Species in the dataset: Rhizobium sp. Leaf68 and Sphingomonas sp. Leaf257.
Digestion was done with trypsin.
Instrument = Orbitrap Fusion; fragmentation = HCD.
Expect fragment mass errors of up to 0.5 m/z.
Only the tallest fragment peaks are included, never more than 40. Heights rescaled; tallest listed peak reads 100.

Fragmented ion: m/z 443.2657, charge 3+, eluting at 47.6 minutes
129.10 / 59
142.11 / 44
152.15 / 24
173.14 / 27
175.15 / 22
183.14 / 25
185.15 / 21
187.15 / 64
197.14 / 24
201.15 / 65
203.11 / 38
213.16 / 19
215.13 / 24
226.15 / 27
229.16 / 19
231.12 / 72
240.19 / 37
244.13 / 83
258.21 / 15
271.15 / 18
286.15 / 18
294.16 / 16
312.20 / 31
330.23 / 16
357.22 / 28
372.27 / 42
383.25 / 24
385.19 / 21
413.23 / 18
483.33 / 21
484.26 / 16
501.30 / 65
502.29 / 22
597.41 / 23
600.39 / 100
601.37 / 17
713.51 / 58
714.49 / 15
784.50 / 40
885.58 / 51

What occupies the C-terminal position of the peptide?
Lysine, i.e. K.

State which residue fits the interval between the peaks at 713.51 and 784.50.
Observed difference: 70.99. Matching residue: alanine (A). Residue mass: 71.04.

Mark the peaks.
244.13 is y2; 372.27 is y3; 501.30 is y4; 600.39 is y5; 713.51 is y6; 357.22 is y6++; 784.50 is y7; 885.58 is y8; 215.13 is b2; 129.10 is y1-H2O; 226.15 is y2-H2O; 483.33 is y4-H2O; 197.14 is b2-H2O; 187.15 is a2; 502.29 is y4 isotope; 601.37 is y5 isotope; 714.49 is y6 isotope

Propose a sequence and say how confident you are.
LTEVTALVEKPK (near certain, 99%)

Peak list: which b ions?
b2.

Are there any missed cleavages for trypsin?
No.

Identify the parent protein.
UTP--glucose-1-phosphate uridylyltransferase (galU, A0A147J8P4, Sphingomonas sanguinis), residues 181 to 192 (shared; other genes: 1).

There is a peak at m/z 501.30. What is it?
The ion at m/z 501.30 is y4, corresponding to the last 4 residues (EKPK), charge 1+.